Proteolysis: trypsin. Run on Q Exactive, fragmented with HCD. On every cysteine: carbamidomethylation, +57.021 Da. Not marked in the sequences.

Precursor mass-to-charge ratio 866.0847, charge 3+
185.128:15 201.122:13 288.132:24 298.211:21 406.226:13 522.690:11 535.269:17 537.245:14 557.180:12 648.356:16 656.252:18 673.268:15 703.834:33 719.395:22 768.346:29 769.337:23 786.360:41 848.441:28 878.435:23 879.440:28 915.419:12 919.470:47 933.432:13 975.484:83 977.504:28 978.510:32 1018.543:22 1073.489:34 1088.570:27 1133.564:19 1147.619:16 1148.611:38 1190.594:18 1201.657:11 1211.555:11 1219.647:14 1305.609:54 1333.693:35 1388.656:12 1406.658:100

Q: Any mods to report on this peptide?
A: Yes, the peptide has deamidation on N14.

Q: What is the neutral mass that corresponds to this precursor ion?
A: The neutral mass is 2595.232 Da, from (m/z − 1.00728) × 3.

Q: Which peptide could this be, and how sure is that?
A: QTGGDDVLFGTVTN(+0.98)GDVAEAIESATK
Estimated probability: 85%
Other candidates: anything else [15%]

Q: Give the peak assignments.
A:
ion	m/z
int(AI)	185.128
int(TV)	201.122
y4	406.226
y5	535.269
b6-NH3	557.180
y6	648.356
b7-NH3	656.252
b7	673.268
y14^2+	703.834
y7	719.395
b8-H2O	768.346
b8-NH3	769.337
b8	786.360
y8	848.441
b9-H2O	915.419
y9	919.470
b9	933.432
y10	1018.543
b11-H2O	1073.489
y11	1133.564
y12	1190.594
y13	1305.609
b14-H2O	1388.656
b14	1406.658

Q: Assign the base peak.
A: m/z 1406.658 corresponds to b14, i.e. the first 14 residues (QTGGDDVLFGTVTN), charge 1+.